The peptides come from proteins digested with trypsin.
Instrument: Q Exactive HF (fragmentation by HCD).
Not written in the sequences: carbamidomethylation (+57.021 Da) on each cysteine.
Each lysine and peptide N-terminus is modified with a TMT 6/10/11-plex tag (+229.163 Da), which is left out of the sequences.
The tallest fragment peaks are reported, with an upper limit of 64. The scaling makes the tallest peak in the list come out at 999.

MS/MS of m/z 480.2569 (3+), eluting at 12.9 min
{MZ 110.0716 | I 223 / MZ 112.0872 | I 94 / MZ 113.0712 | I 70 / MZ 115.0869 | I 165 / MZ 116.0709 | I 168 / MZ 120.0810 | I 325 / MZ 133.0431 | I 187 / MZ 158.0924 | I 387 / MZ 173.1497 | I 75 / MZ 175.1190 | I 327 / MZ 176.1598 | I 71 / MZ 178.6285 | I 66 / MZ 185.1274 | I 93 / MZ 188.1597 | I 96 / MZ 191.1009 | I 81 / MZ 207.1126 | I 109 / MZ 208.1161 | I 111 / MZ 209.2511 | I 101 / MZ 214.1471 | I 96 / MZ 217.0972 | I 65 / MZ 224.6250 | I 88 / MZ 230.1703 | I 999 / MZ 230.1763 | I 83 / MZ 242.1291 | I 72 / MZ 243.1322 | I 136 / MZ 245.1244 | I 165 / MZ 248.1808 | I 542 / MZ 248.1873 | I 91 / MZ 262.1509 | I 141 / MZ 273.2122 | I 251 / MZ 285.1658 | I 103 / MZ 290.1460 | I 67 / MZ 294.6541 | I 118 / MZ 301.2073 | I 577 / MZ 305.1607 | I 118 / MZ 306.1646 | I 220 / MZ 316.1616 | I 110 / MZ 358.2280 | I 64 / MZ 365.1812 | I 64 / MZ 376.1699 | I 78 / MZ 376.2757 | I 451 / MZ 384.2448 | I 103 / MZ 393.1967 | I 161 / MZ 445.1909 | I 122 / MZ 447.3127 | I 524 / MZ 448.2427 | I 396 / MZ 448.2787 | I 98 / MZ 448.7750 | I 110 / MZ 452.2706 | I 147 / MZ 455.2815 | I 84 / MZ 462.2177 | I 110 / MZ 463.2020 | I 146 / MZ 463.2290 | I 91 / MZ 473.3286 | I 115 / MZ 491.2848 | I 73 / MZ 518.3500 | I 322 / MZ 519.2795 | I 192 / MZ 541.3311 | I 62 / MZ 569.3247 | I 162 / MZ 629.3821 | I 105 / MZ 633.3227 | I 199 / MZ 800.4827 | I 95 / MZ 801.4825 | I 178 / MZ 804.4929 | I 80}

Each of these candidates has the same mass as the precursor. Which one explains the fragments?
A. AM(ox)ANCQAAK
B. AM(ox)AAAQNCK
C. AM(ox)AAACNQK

A. Matched fragment ions of the b and y series: 7 for A, 4 for B and 4 for C.

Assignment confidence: 99%
Assignments: imm(C(cam)) (133.04) | whole tag (230.17) | a1 (273.21) | b1 (301.21) | y1 (376.28) | b2-CH4SO (384.24) | y2 (447.31) | b2 (448.24) | b3-CH4SO (455.28) | a3 (491.28) | y3 (518.35) | b3 (519.28) | b4-CH4SO (569.32) | y4-NH3 (629.38) | b4 (633.32)